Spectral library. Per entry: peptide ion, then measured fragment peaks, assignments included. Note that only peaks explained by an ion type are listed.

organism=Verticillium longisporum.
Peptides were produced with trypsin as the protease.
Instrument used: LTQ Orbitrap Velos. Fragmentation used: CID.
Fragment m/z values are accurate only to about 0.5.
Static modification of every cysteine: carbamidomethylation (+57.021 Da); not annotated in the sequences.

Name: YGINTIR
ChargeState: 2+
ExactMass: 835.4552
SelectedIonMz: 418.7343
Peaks
175.25 49 (y1)
193.16 47 (a2)
221.19 229 (b2)
288.24 137 (y2)
308.80 124 (y5^2+)
389.30 166 (y3)
390.37 46 (y3 isotope)
409.99 631 (precursor-18^2+)
448.25 54 (b4)
503.39 1000 (y4)
504.36 66 (y4 isotope)
616.52 407 (y5)
617.54 51 (y5 isotope)
673.44 286 (y6)
674.41 37 (y6 isotope)
ID confidence: 99%

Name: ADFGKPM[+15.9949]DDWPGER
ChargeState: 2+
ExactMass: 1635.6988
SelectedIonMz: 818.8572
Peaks
391.18 49 (b4)
458.38 84 (y4)
644.40 728 (y5)
645.59 113 (y5 isotope)
725.84 1000 (y12^2+)
759.40 216 (y6)
774.50 52 (y13-18^2+)
809.98 123 (precursor-18^2+)
874.47 88 (y7)
878.27 96 (b8)
993.31 396 (b9)
994.30 210 (b9 isotope)
1118.44 700 (y9)
1119.54 184 (y9 isotope)
ID confidence: 99%